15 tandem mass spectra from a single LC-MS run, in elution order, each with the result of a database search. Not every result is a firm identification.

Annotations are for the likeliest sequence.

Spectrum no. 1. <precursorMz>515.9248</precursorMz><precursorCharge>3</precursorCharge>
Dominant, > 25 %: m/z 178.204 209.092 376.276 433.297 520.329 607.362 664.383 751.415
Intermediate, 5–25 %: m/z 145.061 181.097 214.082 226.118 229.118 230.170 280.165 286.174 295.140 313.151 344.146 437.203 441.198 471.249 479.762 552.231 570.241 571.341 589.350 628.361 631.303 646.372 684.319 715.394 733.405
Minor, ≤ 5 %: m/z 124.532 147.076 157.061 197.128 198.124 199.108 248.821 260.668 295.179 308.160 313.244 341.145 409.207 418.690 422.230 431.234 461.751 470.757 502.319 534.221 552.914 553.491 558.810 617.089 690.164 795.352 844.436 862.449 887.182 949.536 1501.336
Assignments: {"y2": 433.30, "y3": 520.33, "y6": 751.42, "y4": 607.36, "y1": 376.28, "b2-H2O": 209.09, "y5": 664.38, "int. PQ": 226.12, "b5-H2O": 552.23, "y6-H2O": 733.41, "cleaved tag": 230.17, "int. VED": 344.15, "b5": 570.24, "int. VE": 229.12, "y5-H2O": 646.37, "int. SG": 145.06, "b4-H2O": 437.20, "int. PVED": 441.20, "int. PQS-H2O": 295.14, "y8-H2O++": 479.76, "y4-H2O": 589.35, "int. PQS": 313.15, "y4-H2O++": 295.18, "y3++": 260.67, "y7-H2O++": 431.23, "y7-NH3": 862.45, "b7": 795.35, "int. PV": 197.13, "y3-H2O": 502.32, "int. DPQ": 341.15, "b3-H2O": 308.16, "int. PQ-CO": 198.12, "a2": 199.11}
Best match: EPVEDPQSGSSGK[TMT6plex] (prob. 99%)
Molecular formula: C61[13C]4H105N16[15N]O26
Residues whose order the peaks leave open: E1-D5, P6-Q7

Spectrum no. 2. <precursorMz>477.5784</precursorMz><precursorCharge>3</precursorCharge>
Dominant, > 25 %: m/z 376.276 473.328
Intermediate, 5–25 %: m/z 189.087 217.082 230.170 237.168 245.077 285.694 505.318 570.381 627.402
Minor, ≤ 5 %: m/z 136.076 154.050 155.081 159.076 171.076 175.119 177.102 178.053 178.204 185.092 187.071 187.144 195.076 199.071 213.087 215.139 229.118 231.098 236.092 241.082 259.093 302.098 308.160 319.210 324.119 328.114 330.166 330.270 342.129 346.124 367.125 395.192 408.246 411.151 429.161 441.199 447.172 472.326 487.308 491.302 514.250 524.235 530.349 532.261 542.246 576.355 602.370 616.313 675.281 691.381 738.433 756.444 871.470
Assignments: {"y2": 473.33, "y1": 376.28, "b2": 217.08, "cleaved tag": 230.17, "y3++": 285.69, "a2": 189.09, "y3": 570.38, "y4": 627.40, "y2++": 237.17, "int. DE": 245.08, "int. ET-H2O": 213.09, "b4-H2O": 429.16, "b3": 346.12, "int. TL-CO": 187.14, "b4": 447.17, "int. DEG": 302.10, "int. TLD": 330.17, "b5-H2O": 542.25, "int. ET": 231.10, "int. EG": 187.07, "b2-H2O": 199.07, "int. LD": 229.12, "y6": 871.47, "int. EG-CO": 159.08, "b3-H2O": 328.11, "int. EE-H2O": 241.08, "int. GP": 155.08, "int. TL": 215.14, "int. EE": 259.09, "y5": 756.44, "y5-H2O": 738.43, "b6": 675.28}
Best match: SEETLDEGPPK[TMT6plex] (prob. 99%)
Molecular formula: C58[13C]4H100N13[15N]O24
Residues whose order the peaks leave open: S1-E2

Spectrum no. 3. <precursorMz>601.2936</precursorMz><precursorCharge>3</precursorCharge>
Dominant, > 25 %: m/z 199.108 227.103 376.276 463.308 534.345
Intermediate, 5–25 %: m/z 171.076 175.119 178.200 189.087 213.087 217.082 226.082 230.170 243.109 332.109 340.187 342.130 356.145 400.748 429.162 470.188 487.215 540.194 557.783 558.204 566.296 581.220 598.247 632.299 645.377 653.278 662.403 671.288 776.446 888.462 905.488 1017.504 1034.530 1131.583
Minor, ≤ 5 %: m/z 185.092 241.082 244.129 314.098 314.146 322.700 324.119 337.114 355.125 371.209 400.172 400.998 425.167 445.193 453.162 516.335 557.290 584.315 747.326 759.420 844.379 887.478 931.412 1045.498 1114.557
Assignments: {"y2": 463.31, "y3": 534.35, "int. PE": 227.10, "y1": 376.28, "int. PE-CO": 199.11, "b3": 332.11, "b6": 671.29, "int. PEL": 340.19, "int. PEE": 356.15, "cleaved tag": 230.17, "y4-NH3": 645.38, "b5": 558.20, "int. DPE": 342.13, "int. PEEN": 470.19, "y4": 662.40, "y5": 776.45, "b2": 217.08, "y6": 905.49, "int. PEENQ": 598.25, "y8": 1131.58, "y6-NH3": 888.46, "b4": 429.16, "y8-NH3++": 557.78, "int. DP": 213.09, "a2": 189.09, "b6-H2O": 653.28, "y8++": 566.30, "int. NQ": 243.11, "b5-H2O": 540.19, "y7-NH3": 1017.50, "y7": 1034.53, "y5-NH3": 759.42, "int. DP-CO": 185.09, "int. NQA": 314.15, "y3-H2O": 516.34, "b3-H2O": 314.10, "y8-NH3": 1114.56, "int. DPE-H2O": 324.12, "y4-H2O++": 322.70, "y6-H2O": 887.48, "y8-H2O++": 557.29}
Best match: TDDPELPEENQASK[TMT6plex] (prob. 99%)
Molecular formula: C72[13C]4H121N18[15N]O31
Residues whose order the peaks leave open: T1-D2

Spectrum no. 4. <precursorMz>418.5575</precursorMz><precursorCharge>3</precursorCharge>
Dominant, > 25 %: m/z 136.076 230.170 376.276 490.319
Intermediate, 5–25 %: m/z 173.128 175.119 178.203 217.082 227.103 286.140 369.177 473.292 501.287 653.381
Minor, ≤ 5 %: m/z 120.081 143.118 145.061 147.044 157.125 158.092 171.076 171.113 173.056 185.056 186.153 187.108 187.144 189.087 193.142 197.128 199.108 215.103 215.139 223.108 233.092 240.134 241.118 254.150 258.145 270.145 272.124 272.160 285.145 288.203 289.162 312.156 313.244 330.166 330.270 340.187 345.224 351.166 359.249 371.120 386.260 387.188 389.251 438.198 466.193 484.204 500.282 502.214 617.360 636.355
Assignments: {"immonium Y": 136.08, "y2": 490.32, "cleaved tag": 230.17, "y1": 376.28, "y2-NH3": 473.29, "y3": 653.38, "int. TD": 217.08, "b4-H2O": 369.18, "b3": 286.14, "b2": 173.06, "y3-NH3": 636.36, "b4": 387.19, "int. DV-CO": 187.11, "int. LTD-H2O": 312.16, "int. GL-CO": 143.12, "b5-H2O": 484.20, "int. LT-H2O": 197.13, "a2": 145.06, "a3": 258.15, "int. LT": 215.14, "int. TD-CO": 189.09, "b5": 502.21, "int. GL": 171.11, "int. DV": 215.10, "int. GLT-H2O": 254.15, "int. LTD": 330.17, "int. GLT": 272.16, "y1-NH3": 359.25, "int. LT-CO": 187.14}
Best match: DGLTDVYNK[TMT6plex] (prob. 99%)
Molecular formula: C52[13C]4H89N12[15N]O19
Residues whose order the peaks leave open: D1-G2

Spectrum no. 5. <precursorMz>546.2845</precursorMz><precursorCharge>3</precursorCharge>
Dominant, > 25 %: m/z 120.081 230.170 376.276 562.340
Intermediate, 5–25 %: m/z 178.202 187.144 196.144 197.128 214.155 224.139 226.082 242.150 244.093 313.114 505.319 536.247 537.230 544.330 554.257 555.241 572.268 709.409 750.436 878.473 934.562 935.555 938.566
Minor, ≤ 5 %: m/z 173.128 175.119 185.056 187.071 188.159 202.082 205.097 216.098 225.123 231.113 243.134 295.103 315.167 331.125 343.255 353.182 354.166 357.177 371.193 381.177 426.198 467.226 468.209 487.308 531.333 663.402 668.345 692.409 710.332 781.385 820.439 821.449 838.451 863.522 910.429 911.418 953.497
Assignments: {"y3": 562.34, "immonium F": 120.08, "y1": 376.28, "cleaved tag": 230.17, "y2": 505.32, "y4": 709.41, "int. EN-H2O": 226.08, "int. EN": 244.09, "b5-H2O": 554.26, "b5": 572.27, "b5-NH3": 555.24, "b2": 242.15, "int. ENS-H2O": 313.11, "a2": 214.16, "y3-H2O": 544.33, "b2-H2O": 224.14, "b2-NH3": 225.12, "y2-H2O": 487.31, "int. NS": 202.08, "b8-NH3": 911.42, "b3-H2O": 353.18, "b3": 371.19, "int. EN-CO": 216.10, "b4-NH3": 468.21, "b4-H2O": 467.23, "int. NSL": 315.17, "b7-H2O": 781.39, "int. GE": 187.07, "int. FG": 205.10, "b3-NH3": 354.17, "b8-H2O": 910.43, "y5": 838.45, "int. LEN": 357.18, "int. LE": 243.13, "y5-H2O": 820.44, "int. ENS": 331.13}
Best match: QLENSLNEFGEK[TMT6plex] (prob. 99%)
Molecular formula: C68[13C]4H114N17[15N]O25
Residues whose order the peaks leave open: Q1-L2, N4-S5, L6-N7

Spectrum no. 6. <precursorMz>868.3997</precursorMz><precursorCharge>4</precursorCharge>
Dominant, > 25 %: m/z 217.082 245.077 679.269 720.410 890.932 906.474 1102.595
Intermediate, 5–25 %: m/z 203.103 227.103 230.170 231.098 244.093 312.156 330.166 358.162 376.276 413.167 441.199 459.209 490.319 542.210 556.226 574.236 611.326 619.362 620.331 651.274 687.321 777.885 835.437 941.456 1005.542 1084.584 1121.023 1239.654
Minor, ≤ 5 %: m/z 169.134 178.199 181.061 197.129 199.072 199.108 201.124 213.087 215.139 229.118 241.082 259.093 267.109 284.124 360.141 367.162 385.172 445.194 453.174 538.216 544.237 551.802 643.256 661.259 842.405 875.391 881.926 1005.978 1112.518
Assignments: {"y8": 1102.60, "b2": 245.08, "y14++": 890.93, "y6": 906.47, "y4": 720.41, "int. PEGEEH": 679.27, "a2": 217.08, "y2": 490.32, "y5": 835.44, "cleaved tag": 230.17, "int. TE": 231.10, "y7": 1005.54, "b3": 358.16, "y1": 376.28, "y3": 619.36, "int. PEGEE": 542.21, "y9": 1239.65, "y12++": 777.89, "y15++": 941.46, "b4": 459.21, "int. PEGE": 413.17, "y9-H2O++": 611.33, "a3": 330.17, "int. TE-CO": 203.10, "b5": 574.24, "int. PE": 227.10, "y8-H2O": 1084.58, "b6": 687.32, "b5-H2O": 556.23, "y18++": 1121.02, "b4-H2O": 441.20, "int. DQ": 244.09, "y9++": 620.33, "int. TDLD": 445.19, "int. TEE": 360.14, "int. GEEH": 453.17, "y8++": 551.80, "int. TP": 199.11, "int. VT": 201.12, "int. EH": 267.11, "y14-H2O++": 881.93, "int. PEG": 284.12, "int. TE-H2O": 213.09, "int. EE-H2O": 241.08, "y18-NH3++": 1112.52, "int. PV-CO": 169.13, "int. DL": 229.12, "y13++": 842.41, "int. LT": 215.14, "int. PV": 197.13, "int. EE": 259.09, "int. TPEG": 385.17, "y16++": 1005.98}
Best match: DELTDLDQSNVTEETPEGEEHPVADTENK[TMT6plex] (prob. 99%)
Molecular formula: C140[13C]4H225N36[15N]O62
Residues whose order the peaks leave open: D1-E2, D7-V11, T12-E13, G18-E20

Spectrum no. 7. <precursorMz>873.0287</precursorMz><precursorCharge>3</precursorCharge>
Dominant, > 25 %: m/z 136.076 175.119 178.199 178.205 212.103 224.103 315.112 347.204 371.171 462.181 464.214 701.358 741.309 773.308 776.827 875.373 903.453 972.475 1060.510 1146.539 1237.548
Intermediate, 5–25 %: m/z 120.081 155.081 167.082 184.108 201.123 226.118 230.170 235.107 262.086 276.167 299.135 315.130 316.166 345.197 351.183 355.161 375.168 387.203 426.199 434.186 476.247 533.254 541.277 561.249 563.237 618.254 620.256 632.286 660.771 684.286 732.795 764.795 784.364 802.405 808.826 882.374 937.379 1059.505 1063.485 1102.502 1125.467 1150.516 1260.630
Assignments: {"b12++": 773.31, "immonium Y": 136.08, "y4": 464.21, "b13++": 808.83, "immonium F": 120.08, "cleaved tag": 230.17, "b8-CH4SO": 1125.47, "b1": 345.20, "b12-NH3++": 764.80, "b6": 937.38, "y2-H2O": 235.11}
Best match: [TMT6plex]-DGPM[Oxidation]C[Carbamidomethyl]MHDNQGGAPNYYPNSF (prob. 50%) or [TMT6plex]-DGPMC[Carbamidomethyl]M[Oxidation]HDNQGGAPNYYPNSF (prob. 20%)
Localization is not certain.

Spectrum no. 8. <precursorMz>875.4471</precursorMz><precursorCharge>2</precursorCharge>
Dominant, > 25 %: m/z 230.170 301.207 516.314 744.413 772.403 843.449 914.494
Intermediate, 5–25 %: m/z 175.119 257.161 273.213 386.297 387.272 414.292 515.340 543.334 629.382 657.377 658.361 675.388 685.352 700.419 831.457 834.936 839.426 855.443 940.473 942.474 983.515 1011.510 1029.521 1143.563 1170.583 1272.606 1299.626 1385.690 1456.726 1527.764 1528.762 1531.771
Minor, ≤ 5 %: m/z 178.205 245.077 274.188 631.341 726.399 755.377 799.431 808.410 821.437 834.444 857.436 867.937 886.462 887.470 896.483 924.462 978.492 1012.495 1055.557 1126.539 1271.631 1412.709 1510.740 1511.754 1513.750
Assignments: {"precursor-CH4SO++": 843.45, "y8-CH4SO": 914.49, "b5": 772.40, "y4": 516.31, "b1": 301.21, "cleaved tag": 230.17, "a5": 744.41, "b3": 543.33, "y1": 175.12, "b9-CH4SO": 1170.58, "b4": 657.38, "b2": 414.29, "b10-CH4SO": 1299.63, "y9-CH4SO": 1029.52, "a1": 273.21, "y10-CH4SO": 1143.56, "y7": 831.46, "y12-CH4SO": 1385.69, "y3": 387.27, "y11-CH4SO": 1272.61, "b6-CH4SO": 855.44, "b7-CH4SO": 942.47, "a3": 515.34, "a2": 386.30, "a4": 629.38, "y2-NH3": 257.16, "b11-CH4SO": 1412.71, "y5": 631.34, "y8": 978.49, "y2": 274.19, "b8-CH4SO": 1055.56, "b5-NH3": 755.38}
Best match: [TMT6plex]-ALENN[Deamidated]M[Oxidation]SLDEIVR (prob. 95%)
Molecular formula: C70[13C]4H125N18[15N]O27S
Residues whose order the peaks leave open: S7-L8

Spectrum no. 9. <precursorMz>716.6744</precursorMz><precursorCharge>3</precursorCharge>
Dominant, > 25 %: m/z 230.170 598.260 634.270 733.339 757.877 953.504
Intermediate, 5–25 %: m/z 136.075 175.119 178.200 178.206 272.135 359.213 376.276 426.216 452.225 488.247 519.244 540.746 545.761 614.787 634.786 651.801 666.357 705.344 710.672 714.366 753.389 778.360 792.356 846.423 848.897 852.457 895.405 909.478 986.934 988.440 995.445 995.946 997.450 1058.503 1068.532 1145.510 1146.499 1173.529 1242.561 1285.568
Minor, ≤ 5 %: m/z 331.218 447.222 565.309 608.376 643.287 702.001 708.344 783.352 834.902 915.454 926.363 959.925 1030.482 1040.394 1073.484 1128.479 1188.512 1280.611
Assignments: none made
Best match: no confident match

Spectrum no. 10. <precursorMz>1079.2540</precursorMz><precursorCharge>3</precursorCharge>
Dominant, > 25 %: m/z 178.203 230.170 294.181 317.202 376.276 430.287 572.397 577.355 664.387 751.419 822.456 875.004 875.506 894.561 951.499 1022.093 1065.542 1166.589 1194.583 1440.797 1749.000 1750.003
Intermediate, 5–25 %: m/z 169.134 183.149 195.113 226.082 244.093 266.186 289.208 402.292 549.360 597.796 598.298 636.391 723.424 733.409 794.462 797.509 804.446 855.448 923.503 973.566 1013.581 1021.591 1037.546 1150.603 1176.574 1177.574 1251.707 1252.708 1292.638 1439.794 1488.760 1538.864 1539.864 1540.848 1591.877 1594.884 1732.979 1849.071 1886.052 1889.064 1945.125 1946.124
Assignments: {"y13 iso1": 1750.00, "b9": 1194.58, "y13++ iso1": 875.51, "cleaved tag": 230.17, "b7": 951.50, "y13": 1749.00, "b8": 1065.54, "y6": 894.56, "y3": 572.40, "b3": 577.36, "b2": 430.29, "b1": 317.20, "y13++": 875.00, "b5": 751.42, "y1": 376.28, "b6": 822.46, "y10 iso1": 1440.80, "b4": 664.39, "a9": 1166.59, "int. PPV": 294.18, "y10": 1439.79, "y15 iso1": 1946.12, "y16++": 1021.59, "y8-NH3 iso1": 1252.71, "b5-H2O": 733.41, "y11 iso1": 1539.86, "a2": 402.29, "y8-NH3": 1251.71, "a3": 549.36, "int. EN": 244.09, "a5": 723.42, "y5": 797.51, "a6": 794.46, "int. PP": 195.11, "y11": 1538.86, "a8": 1037.55, "a1": 289.21, "a4": 636.39, "b9-H2O iso1": 1177.57, "y15": 1945.13, "a7": 923.50, "b9-H2O": 1176.57, "b6-H2O": 804.45, "int. EN-H2O": 226.08}
Best match: [TMT6plex]-SLFSSAENEPPVPLVGNW[Dioxidation]RPPQPVK[TMT6plex] (prob. 85%)
Molecular formula: C142[13C]8H233N35[15N]2O42
Residues whose order the peaks leave open: P11-V12, P13-L14, G16-R19, P21-Q22, P23-V24

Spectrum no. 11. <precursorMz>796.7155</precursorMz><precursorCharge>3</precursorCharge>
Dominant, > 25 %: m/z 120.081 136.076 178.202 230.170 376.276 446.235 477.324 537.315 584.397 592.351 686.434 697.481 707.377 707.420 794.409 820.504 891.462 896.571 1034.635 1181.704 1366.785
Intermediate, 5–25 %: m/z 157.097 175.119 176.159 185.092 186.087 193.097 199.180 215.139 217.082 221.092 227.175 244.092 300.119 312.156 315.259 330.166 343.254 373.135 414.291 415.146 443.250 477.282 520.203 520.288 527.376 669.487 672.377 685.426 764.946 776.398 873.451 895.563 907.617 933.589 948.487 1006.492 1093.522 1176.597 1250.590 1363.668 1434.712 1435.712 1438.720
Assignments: {"y6": 891.46, "cleaved tag": 230.17, "y2": 477.32, "y1": 376.28, "y5": 794.41, "y3": 592.35, "immonium F": 120.08, "y4": 707.38, "y6++": 446.24, "immonium Y": 136.08, "y6-H2O": 873.45, "y8": 1093.52, "a2": 193.10, "int. ELS": 330.17, "int. NEE": 373.14, "int. SDP": 300.12, "y5-H2O": 776.40, "y7": 1006.49, "int. DPSD": 415.15, "int. FNEE": 520.20, "int. LSEI": 443.25, "b2": 221.09, "int. ELS-H2O": 312.16}
Best match: GYFNEELSEILSDPSDDTK[TMT6plex] (prob. 99%)
Molecular formula: C101[13C]4H159N22[15N]O40
Residues whose order the peaks leave open: G1-Y2, F3-L11

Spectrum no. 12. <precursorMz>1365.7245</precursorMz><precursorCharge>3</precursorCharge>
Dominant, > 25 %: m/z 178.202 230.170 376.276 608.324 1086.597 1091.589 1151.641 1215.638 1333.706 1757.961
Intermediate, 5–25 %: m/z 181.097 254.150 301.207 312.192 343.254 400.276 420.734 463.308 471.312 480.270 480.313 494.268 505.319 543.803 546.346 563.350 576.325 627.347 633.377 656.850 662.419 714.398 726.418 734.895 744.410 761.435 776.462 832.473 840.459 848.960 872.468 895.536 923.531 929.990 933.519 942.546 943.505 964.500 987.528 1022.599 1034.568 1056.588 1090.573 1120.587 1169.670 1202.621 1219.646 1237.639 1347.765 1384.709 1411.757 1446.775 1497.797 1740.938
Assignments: {"b8": 1215.64, "b8-CH4SO": 1151.64, "y8": 1091.59, "y14": 1757.96, "cleaved tag": 230.17, "b7": 1086.60, "b8++": 608.32, "y1": 376.28, "b6-CH4SO": 923.53, "b6": 987.53, "y4": 761.44, "y3": 633.38, "y5": 832.47, "y6": 933.52, "b6++": 494.27, "b7-CH4SO": 1022.60, "b2": 480.31, "y2": 505.32, "b10": 1411.76, "int. PVG": 254.15, "b11++": 734.90, "b5-CH4SO": 776.46, "y11": 1446.78, "y7": 1034.57, "y9": 1219.65, "b10-CH4SO": 1347.77, "b5": 840.46, "b5++": 420.73, "b7++": 543.80, "b14++": 929.99, "b3-CH4SO": 563.35, "b9++": 656.85, "b1": 343.25, "y14-NH3": 1740.94, "y9-NH3": 1202.62, "b4-CH4SO": 662.42, "y4-NH3": 744.41, "b3": 627.35, "b4": 726.42, "int. IPT": 312.19, "b15-H2O++": 964.50}
Best match: [TMT6plex]-LHM[Oxidation]VNFVEPVGLNYSMFIPTLLNQGTTAQQEK[TMT6plex] via the M+1 peak (prob. 99%)
Molecular formula: C179[13C]8H295N43[15N]2O53S2
Residues whose order the peaks leave open: L12-Y14, S15-I18, P19-L21, L22-N23

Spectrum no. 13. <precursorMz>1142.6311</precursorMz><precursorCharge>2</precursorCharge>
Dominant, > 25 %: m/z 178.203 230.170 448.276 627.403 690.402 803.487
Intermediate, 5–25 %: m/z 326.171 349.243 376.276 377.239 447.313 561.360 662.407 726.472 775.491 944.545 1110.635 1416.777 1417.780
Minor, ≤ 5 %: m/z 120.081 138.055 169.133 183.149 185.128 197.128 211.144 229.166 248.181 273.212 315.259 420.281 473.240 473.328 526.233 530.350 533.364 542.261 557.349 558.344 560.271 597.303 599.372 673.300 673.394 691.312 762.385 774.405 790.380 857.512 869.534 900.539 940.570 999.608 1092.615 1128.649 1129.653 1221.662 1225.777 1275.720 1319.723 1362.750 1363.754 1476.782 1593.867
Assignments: {"b4": 690.40, "y4-CH4SO": 627.40, "b5": 803.49, "cleaved tag": 230.17, "b2": 448.28, "b3": 561.36, "a4": 662.41, "b1": 377.24, "y1": 376.28, "y11-CH4SO iso1": 1417.78, "int. PVE": 326.17, "y2": 447.31, "y11-CH4SO": 1416.78, "a5": 775.49, "a1": 349.24, "y5-CH4SO": 726.47, "b8-H2O": 1110.64, "y7-CH4SO": 944.55, "a2": 420.28, "b7": 999.61, "b10 iso1": 1363.75, "int. PVEFSM": 691.31, "immonium F": 120.08, "int. PV": 197.13, "int. PV-CO": 169.13, "y12": 1593.87, "int. PVEF": 473.24, "b8 iso1": 1129.65, "int. PVEFS": 560.27, "a3": 533.36, "int. IP": 211.14, "y3-CH4SO": 530.35, "b9": 1275.72, "b6": 900.54, "b8": 1128.65, "b10": 1362.75, "y6-CH4SO": 857.51, "int. AL": 185.13, "int. IP-CO": 183.15, "y4-H2O": 673.39, "y10-CH4SO": 1319.72}
Best match: [TMT6plex]-FALEIPVEFSMVPM[Oxidation]AK[TMT6plex] via the M+1 peak (prob. 80%) or [TMT6plex]-FALEIPVEFSM[Oxidation]VPMAK[TMT6plex] via the M+1 peak (prob. 15%)
Localization is not certain.

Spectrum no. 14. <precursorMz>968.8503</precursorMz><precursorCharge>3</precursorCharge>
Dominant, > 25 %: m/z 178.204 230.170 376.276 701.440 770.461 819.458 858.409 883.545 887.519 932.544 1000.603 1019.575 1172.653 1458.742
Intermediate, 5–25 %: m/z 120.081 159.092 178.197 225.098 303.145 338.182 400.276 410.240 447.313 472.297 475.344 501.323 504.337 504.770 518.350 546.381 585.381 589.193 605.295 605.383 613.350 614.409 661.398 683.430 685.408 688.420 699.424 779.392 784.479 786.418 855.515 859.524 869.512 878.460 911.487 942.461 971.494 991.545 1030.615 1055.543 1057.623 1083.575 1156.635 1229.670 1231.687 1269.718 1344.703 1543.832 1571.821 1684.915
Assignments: {"y1": 376.28, "cleaved tag": 230.17, "y6-CH4SO": 819.46, "y8-CH4SO": 1019.58, "b5": 701.44, "b7": 1000.60, "b6": 887.52, "b9": 1172.65, "y7-CH4SO": 932.54, "b12": 1458.74, "b11": 1344.70, "y4": 605.38, "y9-CH4SO": 1156.64, "y2": 447.31, "b4": 614.41, "b14": 1684.92, "b3": 501.32, "b13": 1571.82, "b6-H2O": 869.51, "y3": 518.35, "y8": 1083.58, "immonium W": 159.09, "b8": 1057.62, "b5-H2O": 683.43, "y10-CH4SO": 1269.72, "a6": 859.52, "b2": 400.28, "b15++": 911.49, "b10": 1229.67, "a13": 1543.83, "int. LHS": 338.18}
Best match: [TMT6plex]-GLTLSWIGDGN[Deamidated]NILHSIM[Oxidation]MSAAK[TMT6plex] (prob. 55%) or [TMT6plex]-GLTLSWIGDGN[Deamidated]NILHSIMM[Oxidation]SAAK[TMT6plex] (prob. 40%)
Localization is not certain.

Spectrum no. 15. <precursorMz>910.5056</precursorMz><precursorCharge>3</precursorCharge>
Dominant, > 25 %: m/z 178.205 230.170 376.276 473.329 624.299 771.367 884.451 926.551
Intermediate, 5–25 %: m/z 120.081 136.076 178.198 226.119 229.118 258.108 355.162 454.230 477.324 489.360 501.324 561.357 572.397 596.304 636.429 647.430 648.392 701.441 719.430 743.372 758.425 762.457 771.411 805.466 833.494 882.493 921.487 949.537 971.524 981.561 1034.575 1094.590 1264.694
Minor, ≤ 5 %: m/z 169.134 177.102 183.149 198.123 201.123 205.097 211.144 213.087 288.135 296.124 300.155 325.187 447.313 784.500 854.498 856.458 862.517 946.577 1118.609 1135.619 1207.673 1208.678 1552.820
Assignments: {"y1": 376.28, "cleaved tag": 230.17, "immonium Y": 136.08, "y17++": 1094.59, "b5": 758.43, "b6": 921.49, "y3": 561.36, "b7": 1034.58, "y2": 447.31, "y6": 862.52, "b8": 1135.62}
Best match: [TMT6plex]-ALQTDYITYIDDLLTSINAK[TMT6plex] (prob. 85%)
Molecular formula: C118[13C]8H203N25[15N]2O39
Residues whose order the peaks leave open: A1-Q3, T4-D5, Y9-L14, T15-I17

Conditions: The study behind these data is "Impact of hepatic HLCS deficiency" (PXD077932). The specimen is from Mus musculus. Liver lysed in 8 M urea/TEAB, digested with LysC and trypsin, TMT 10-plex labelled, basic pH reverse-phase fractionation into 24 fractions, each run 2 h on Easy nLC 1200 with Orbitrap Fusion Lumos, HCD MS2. Experimental condition: run type: fraction series; material: liver; genotype: Hlcs floxed; time: 24 h fasted; tmt mix: eGFP-injected control and iCre-injected Hlcs liver knockout; fraction: 12. The proteins underwent trypsin digestion. Spectra from Orbitrap Fusion Lumos, fragmentation method HCD.